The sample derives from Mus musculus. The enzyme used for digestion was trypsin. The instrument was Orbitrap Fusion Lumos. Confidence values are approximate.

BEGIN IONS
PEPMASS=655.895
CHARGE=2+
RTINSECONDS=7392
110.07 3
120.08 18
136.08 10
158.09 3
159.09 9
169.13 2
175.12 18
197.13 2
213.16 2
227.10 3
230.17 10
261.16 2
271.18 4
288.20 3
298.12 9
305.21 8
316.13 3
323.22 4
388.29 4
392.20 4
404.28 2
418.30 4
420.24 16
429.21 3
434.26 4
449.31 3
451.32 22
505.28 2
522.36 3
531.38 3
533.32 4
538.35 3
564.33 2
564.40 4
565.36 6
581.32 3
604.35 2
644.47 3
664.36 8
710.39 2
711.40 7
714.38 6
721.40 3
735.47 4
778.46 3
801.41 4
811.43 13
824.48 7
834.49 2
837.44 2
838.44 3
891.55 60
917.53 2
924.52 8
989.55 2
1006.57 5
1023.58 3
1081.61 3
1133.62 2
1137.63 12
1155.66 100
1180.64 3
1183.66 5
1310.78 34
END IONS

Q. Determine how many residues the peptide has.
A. Its length is 8 residues.

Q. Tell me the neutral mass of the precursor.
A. Evaluating 2 × (m/z − 1.00728) gives 1309.775 Da.

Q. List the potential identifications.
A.
#1 [TMTpro]-N[Deamidated]LMFLVLR (prob. 99%)

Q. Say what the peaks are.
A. 891.55 = y7, 1310.78 = p, 120.08 = imm. F, 175.12 = y1, 420.24 = b1, 811.43 = b4, 305.21 = whole tag, 664.36 = b3, 924.52 = b5, 392.20 = int. LMF, 533.32 = b2, 271.18 = y2-NH3, 1023.58 = b6, 778.46 = y6, 288.20 = y2, 158.09 = y1-NH3, 505.28 = int. LMFL